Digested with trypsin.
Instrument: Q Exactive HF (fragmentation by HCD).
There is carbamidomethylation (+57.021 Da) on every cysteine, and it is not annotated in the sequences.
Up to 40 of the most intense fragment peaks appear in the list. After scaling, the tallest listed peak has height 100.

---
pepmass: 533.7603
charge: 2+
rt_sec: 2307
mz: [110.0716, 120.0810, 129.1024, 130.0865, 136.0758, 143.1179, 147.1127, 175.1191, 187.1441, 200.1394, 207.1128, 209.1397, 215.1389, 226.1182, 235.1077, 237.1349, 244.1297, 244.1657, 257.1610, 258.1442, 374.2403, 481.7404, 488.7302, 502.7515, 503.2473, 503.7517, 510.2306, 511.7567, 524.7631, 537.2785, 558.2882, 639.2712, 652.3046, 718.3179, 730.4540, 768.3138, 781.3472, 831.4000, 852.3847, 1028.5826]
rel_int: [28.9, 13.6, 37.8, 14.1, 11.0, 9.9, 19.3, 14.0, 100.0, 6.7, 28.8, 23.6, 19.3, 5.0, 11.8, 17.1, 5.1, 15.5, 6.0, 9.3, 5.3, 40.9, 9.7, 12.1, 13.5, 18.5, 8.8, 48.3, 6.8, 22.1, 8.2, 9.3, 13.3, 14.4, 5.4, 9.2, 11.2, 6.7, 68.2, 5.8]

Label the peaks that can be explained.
{"y1 +R": 175.1191, "y4 +TFN": 537.2785, "y5 +D": 652.3046, "y6 +E": 781.3472, "y7 +A": 852.3847, "b2 +TI": 215.1389, "a2": 187.1441, "imm F": 120.0810}

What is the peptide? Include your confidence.
TIAEDTFNR (99%)
Probably co-isolated: HVASDEEVDKIVQK/3 at m/z 532.95, with y1 147.1127, b2 237.1349, y3 374.2403, b5 510.2306, b6 639.2712, b7 768.3138